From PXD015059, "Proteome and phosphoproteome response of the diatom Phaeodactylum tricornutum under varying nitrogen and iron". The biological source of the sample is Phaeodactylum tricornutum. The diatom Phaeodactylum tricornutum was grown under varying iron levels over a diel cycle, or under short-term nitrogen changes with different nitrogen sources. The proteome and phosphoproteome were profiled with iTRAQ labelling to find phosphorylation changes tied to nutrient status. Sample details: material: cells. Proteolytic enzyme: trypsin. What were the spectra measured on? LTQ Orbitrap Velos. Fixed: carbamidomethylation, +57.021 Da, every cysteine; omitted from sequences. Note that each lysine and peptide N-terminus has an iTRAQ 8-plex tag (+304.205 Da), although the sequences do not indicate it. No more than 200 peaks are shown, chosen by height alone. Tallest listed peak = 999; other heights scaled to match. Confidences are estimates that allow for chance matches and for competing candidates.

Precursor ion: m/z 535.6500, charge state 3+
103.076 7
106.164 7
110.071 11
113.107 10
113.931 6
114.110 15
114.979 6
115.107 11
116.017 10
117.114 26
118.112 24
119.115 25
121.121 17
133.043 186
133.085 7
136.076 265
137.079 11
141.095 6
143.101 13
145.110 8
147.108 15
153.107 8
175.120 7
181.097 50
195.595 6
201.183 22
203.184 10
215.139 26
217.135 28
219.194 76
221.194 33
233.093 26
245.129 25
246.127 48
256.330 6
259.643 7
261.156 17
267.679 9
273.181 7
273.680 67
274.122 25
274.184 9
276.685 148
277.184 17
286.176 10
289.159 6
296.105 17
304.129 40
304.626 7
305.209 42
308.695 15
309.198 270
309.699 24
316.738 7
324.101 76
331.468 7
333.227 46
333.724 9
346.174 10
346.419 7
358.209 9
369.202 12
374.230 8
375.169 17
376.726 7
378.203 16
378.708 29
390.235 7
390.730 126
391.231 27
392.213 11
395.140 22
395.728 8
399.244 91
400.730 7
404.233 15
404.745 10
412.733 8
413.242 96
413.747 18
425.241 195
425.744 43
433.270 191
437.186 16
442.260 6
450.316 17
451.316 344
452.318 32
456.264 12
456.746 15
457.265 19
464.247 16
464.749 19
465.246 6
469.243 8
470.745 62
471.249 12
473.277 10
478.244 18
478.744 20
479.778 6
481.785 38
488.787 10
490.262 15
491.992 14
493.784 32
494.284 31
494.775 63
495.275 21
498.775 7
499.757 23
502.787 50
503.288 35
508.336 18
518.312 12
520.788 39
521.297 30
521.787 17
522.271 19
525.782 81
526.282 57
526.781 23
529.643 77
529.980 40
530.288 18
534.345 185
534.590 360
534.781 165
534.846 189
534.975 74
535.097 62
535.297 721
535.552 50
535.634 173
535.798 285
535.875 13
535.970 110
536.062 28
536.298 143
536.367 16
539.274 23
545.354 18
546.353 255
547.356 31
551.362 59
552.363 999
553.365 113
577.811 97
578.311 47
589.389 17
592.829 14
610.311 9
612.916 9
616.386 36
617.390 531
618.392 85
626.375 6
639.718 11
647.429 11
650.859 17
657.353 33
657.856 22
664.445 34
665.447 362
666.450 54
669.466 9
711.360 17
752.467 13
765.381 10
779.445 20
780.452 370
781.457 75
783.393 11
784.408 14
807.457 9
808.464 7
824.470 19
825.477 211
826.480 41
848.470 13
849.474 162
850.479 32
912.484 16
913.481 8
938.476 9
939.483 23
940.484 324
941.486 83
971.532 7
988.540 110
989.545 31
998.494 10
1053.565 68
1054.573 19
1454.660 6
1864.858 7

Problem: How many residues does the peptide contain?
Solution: The peptide is 8 residues long.

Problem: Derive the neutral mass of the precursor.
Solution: 1603.928 Da = 3 × (m/z − 1.00728).

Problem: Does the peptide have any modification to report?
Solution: Negative.

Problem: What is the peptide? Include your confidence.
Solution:
1. QIAYCITK (confidence 99%)

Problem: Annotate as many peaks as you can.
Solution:
552.363	y2
617.390	b3
780.452	b4
665.447	y3
451.316	y1
940.484	b5
136.076	Imm-Y
546.353	b2
825.477	y4
433.270	b1
133.043	Imm-C(cam)
276.685	y2 2+
553.365	y2 isotope
988.540	y5
413.242	y4 2+
618.392	b3 isotope
941.486	b5 isotope
529.643	precursor-H2O 3+
324.101	internal YC
781.457	b4 isotope
1053.565	b6
494.775	y5 2+
666.450	y3 isotope
246.127	internal CI-CO
333.227	y3 2+
305.209	tag ion
826.480	y4 isotope
529.980	precursor-H2O 3+ isotope
452.318	y1 isotope
989.545	y5 isotope
547.356	b2 isotope
215.139	internal IT
117.114	reporter ion
274.122	internal CI
119.115	reporter ion
118.112	reporter ion
495.275	y5 2+ isotope
1054.573	b6 isotope
413.747	y4 2+ isotope
530.288	y6 2+
375.169	internal CIT
589.389	a3
296.105	internal YC-CO
277.184	y2 2+ isotope
121.121	reporter ion
437.186	internal YCI
912.484	a5
114.110	reporter ion
404.233	y4-H2O 2+
115.107	reporter ion
137.079	Imm-Y isotope
113.107	reporter ion
267.679	y2-H2O 2+
913.481	a5 isotope

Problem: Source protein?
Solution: Multifunctional fusion protein (rbcS, Q9TK51), residues 22 to 29.